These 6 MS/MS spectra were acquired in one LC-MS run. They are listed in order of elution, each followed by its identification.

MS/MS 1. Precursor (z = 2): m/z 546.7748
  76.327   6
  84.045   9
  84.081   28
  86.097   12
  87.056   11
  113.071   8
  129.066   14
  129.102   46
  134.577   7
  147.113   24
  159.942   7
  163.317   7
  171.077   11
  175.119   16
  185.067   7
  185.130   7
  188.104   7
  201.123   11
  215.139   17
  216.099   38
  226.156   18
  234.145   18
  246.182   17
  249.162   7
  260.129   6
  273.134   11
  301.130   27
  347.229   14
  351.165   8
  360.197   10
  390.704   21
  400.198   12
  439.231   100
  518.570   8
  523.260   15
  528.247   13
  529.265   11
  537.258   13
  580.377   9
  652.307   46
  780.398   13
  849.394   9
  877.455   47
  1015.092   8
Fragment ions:
175.119	y1 +R
360.197	y3 +AN
523.260	y4 +Y
652.307	y5 +E
780.398	y6 +K
390.704	y6++
877.455	y7 +P
439.231	y7++
216.099	b2 +TN
188.104	a2
226.156	int(PK)
84.045	E-H2O immonium
84.081	K-NH3 immonium
87.056	N immonium
Candidate sequences: {"TNPKEYANR": 0.99}

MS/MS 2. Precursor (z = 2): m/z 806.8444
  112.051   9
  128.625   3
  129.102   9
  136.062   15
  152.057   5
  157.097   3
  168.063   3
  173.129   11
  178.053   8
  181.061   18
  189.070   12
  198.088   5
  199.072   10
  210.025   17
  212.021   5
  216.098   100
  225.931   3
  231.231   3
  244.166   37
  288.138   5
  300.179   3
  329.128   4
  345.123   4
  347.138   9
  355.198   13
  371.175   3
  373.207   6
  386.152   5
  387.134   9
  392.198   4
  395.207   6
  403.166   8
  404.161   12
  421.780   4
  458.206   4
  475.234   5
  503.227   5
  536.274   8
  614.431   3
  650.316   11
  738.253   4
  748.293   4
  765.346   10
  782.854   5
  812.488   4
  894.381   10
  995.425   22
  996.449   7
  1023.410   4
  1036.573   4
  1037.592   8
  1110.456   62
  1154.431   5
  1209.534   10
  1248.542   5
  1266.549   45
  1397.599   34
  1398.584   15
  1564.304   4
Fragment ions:
244.166	y2 +PK
373.207	y3 +E
536.274	y4 +Y
650.316	y5 +N
765.346	y6 +D
894.381	y7 +E
995.425	y8 +T
1110.456	y9 +D
1209.534	y10 +V
1266.549	y11 +G
1397.599	y12 +M
216.098	b2 +SQ
347.138	b3 +M
404.161	b4 +G
503.227	b5 +V
129.102	y1-H2O
355.198	y3-H2O
1248.542	y11-H2O
198.088	b2-H2O
199.072	b2-NH3
329.128	b3-H2O
386.152	b4-H2O
387.134	b4-NH3
475.234	a5
157.097	int(GV)
189.070	int(MG)
288.138	int(MGV)
403.166	int(MGVD)
Candidate sequences: {"SQMGVDTEDNYEPK": 0.99}

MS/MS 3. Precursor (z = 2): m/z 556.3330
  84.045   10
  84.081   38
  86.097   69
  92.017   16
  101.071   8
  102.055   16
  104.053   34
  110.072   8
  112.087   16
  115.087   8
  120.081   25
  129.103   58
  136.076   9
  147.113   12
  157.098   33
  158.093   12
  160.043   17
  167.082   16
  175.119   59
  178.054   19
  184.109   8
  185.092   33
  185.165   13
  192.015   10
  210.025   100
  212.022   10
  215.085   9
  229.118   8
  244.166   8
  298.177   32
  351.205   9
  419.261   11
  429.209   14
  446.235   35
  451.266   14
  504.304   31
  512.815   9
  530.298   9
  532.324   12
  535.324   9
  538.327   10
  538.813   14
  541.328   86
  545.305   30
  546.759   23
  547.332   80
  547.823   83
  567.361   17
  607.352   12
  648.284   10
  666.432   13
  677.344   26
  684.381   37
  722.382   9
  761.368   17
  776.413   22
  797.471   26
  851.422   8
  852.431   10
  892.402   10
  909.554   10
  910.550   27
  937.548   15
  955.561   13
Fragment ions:
175.119	y1 +R
446.235	y4 +PSS
545.305	y5 +V
351.205	y6++ +R
512.815	y9++ +PLI
185.092	b2 +SP
298.177	b3 +L
567.361	b5 +IR
666.432	b6 +V
937.548	b9 +PSS
158.093	y1-NH3
429.209	y4-NH3
684.381	y6-NH3
910.550	y8-NH3
504.304	y9-NH3++
167.082	b2-H2O
157.098	a2
909.554	a9
547.332	precursor-H2O++
547.823	precursor-NH3++
86.097	L/I immonium
112.087	R-NH3 immonium
Candidate sequences: {"SPLIRVPSSR": 0.99}

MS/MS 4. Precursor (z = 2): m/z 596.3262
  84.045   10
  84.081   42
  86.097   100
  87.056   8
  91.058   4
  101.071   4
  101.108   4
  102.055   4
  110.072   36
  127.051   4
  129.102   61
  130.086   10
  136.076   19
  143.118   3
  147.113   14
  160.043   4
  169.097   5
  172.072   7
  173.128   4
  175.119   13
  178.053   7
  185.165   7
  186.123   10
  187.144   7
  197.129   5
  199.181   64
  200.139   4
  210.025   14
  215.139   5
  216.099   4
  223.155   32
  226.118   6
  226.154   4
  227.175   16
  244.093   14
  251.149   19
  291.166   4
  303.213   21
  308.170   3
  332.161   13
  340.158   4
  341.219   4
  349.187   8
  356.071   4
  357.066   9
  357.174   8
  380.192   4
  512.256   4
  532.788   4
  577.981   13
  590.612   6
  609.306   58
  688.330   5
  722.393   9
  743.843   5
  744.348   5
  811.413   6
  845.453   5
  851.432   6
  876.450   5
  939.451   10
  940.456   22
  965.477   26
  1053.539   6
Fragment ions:
147.113	y1 +K
349.187	y3 +AM
512.256	y4 +Y
609.306	y5 +P
722.393	y6 +I
851.432	y7 +E
965.477	y8 +N
227.175	b2 +LI
341.219	b3 +N
129.102	y1-H2O
130.086	y1-NH3
332.161	y3-NH3
199.181	a2
216.099	int(NE-CO)
244.093	int(NE)
357.174	int(INE)
84.045	E-H2O immonium
84.081	K-NH3 immonium
86.097	L/I immonium
87.056	N immonium
101.108	K immonium
102.055	E immonium
136.076	Y immonium
Candidate sequences: {"LINEIPYAMK": 0.99}

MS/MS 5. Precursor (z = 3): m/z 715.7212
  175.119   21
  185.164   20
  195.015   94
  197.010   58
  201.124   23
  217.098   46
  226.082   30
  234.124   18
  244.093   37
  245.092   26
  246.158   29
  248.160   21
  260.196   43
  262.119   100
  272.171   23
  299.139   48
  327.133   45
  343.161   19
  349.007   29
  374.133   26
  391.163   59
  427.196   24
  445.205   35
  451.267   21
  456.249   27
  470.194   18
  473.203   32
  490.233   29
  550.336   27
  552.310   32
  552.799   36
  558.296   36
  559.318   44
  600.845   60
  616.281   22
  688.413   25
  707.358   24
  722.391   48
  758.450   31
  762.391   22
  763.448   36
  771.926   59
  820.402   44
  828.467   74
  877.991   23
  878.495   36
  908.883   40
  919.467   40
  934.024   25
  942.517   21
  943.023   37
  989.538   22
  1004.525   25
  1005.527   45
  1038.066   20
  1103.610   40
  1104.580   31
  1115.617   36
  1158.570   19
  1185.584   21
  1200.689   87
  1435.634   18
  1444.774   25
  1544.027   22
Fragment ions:
260.196	y2 +LK
552.310	y10++
1200.689	y11 +P
600.845	y11++
722.391	y13++ +NE
771.926	y14++ +V
828.467	y15++ +L
877.991	y16++ +V
942.517	y17++ +E
262.119	b2 +FN
391.163	b3 +E
490.233	b4 +V
934.024	y17-NH3++
245.092	b2-NH3
374.133	b3-NH3
473.203	b4-NH3
234.124	a2
343.161	int(NEV)
456.249	int(NEVL)
878.495	y16++ 13C
943.023	y17++ 13C
Candidate sequences: {"FNEVLVNEPSAKDTVEILK": 0.90}

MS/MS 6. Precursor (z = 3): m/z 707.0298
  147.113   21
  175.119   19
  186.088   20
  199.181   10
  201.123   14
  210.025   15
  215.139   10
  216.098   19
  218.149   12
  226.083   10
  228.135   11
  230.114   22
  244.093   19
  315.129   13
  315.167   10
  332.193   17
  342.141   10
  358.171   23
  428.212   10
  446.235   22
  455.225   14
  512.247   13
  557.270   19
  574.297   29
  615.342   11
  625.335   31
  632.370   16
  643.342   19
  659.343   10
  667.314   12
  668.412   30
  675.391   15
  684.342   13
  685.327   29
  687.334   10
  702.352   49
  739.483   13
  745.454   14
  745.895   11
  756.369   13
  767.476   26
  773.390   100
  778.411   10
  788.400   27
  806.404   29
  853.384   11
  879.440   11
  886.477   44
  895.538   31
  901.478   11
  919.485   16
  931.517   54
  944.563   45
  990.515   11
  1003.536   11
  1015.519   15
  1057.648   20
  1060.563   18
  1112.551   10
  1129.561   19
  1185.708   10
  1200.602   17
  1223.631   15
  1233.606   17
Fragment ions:
147.113	y1 +K
218.149	y2 +A
332.193	y3 +N
446.235	y4 +N
574.297	y5 +Q
702.352	y6 +Q
773.390	y7 +A
886.477	y8 +L
1015.519	y9 +E
1129.561	y10 +N
1200.602	y11 +A
216.098	b3 +TGG
643.342	b8
806.404	b9 +Y
919.485	b10 +I
990.515	b11 +A
1233.606	b13 +NE
201.123	y2-NH3
315.167	y3-NH3
557.270	y5-NH3
685.327	y6-NH3
756.369	y7-NH3
342.141	b5-H2O
455.225	b6-H2O
512.247	b7-H2O
625.335	b8-H2O
788.400	b9-H2O
901.478	b10-H2O
615.342	a8
778.411	a9
186.088	int(AN)
226.083	int(NE-H2O)
228.135	int(GLG)
244.093	int(NE)
315.129	int(ANE)
428.212	int(IANE)
Candidate sequences: {"TGGSGLGLYIANELAQQNNAK": 0.99}
Likely interfering peptide: IIRDGIVQYEGELDTLKR, 3+, precursor 706.73. Ions: y1 175.119, y5 632.370, b6 668.412, y6 745.454, b7 767.476, b8 895.538, y8 931.517, y9 1060.563, y10 1223.631

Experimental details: Sample origin: Staphylococcus aureus. Sample details: material: cytoplasmic proteins; method: label-free nanoLC-MS/MS. Enzyme: trypsin.